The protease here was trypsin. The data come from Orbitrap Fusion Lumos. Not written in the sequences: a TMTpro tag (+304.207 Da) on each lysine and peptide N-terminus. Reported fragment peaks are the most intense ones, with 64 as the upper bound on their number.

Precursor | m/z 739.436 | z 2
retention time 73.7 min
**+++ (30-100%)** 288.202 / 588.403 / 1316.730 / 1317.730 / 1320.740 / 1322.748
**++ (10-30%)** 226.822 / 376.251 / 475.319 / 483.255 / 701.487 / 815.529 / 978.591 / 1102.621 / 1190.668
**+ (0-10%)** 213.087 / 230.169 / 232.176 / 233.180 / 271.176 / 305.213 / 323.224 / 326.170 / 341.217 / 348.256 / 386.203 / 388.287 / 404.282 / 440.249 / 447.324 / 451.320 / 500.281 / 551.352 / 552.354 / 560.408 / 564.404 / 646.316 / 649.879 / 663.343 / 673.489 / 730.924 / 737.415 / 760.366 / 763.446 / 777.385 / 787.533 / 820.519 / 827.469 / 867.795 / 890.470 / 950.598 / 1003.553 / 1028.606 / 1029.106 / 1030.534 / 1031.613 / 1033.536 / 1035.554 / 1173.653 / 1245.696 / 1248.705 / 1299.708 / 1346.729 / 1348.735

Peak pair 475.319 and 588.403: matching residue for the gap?
The separation is 113.084, consistent with leucine or isoleucine (L/I) at residue mass 113.084.

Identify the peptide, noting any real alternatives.
1) AVLINYPDLR (near certain, 99%)

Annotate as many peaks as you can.
int PD	213.087
y2-NH3+	271.176
y2+	288.202
whole tag	305.213
int PDL	326.170
int LIN	341.217
a1+	348.256
b1+	376.251
y3-NH3+	386.203
a2+	447.324
b2+	475.319
y4-NH3+	483.255
y4+	500.281
a3+	560.408
b3+	588.403
y5-NH3+	646.316
y5+	663.343
a4+	673.489
b4+	701.487
prec-NH3++	730.924
y6-NH3+	760.366
y6+	777.385
a5+	787.533
b5+	815.529
y7+	890.470
a6+	950.598
b6+	978.591
y8+	1003.553
y9+	1102.621
b8-NH3+	1173.653
b8+	1190.668